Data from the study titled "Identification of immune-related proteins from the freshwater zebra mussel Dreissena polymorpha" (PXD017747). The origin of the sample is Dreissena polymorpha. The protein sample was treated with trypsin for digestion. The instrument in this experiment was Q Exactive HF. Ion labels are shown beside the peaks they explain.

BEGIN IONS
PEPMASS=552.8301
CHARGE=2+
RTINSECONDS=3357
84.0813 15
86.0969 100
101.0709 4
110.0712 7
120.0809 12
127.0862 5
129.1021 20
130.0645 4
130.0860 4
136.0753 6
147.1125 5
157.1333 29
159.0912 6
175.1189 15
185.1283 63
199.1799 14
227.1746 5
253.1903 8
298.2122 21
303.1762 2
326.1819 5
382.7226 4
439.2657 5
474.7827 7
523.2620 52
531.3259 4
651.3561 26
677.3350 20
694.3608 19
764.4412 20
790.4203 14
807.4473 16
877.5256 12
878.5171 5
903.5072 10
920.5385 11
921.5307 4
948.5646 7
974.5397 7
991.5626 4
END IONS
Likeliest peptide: no confident match
Neutral mass: 1103.646 Da